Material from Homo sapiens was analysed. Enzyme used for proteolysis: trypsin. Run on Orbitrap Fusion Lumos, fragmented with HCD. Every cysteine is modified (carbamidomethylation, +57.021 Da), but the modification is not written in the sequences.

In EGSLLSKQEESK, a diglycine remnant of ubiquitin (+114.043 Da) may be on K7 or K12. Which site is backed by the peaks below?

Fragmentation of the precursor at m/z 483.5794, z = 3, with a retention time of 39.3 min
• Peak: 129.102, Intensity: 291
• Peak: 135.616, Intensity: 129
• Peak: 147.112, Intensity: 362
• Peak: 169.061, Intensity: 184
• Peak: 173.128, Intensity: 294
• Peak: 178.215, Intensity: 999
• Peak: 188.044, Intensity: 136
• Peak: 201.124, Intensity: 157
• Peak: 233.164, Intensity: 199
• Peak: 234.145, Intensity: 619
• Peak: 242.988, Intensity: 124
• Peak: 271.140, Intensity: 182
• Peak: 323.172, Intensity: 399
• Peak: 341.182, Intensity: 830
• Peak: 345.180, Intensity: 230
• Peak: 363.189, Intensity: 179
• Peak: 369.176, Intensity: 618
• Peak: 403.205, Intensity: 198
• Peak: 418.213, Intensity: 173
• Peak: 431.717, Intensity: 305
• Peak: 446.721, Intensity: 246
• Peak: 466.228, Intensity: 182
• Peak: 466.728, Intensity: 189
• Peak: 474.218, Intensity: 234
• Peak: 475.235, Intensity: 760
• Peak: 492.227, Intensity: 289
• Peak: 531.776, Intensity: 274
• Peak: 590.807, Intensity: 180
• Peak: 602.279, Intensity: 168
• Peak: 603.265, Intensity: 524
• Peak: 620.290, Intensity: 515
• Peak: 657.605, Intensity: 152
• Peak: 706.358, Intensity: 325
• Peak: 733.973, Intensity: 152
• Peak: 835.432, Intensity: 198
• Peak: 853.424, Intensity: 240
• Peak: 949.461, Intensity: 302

Agreement with y(1) at 147.112, y(2) at 234.145 and y(5) at 620.290 is found for K7 but not for K12. The modification is on K7: EGSLLSK(gg)QEESK.

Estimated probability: 0.99
Interpreted peaks: 475.235 y(7) 2+ | 234.145 y(2) | 369.176 b(4)-H2O | 603.265 y(5)-NH3 | 620.290 y(5) | 147.112 y(1) | 431.717 y(6) 2+ | 949.461 y(7) | 173.128 int(SL-CO) | 129.102 y(1)-H2O | 492.227 y(4) | 531.776 y(8) 2+ | 474.218 y(4)-H2O | 345.180 y(3)-H2O | 466.728 y(7)-NH3 2+ | 169.061 b(2)-H2O | 466.228 y(7)-H2O 2+ | 363.189 y(3) | 602.279 y(5)-H2O | 201.124 int(SL)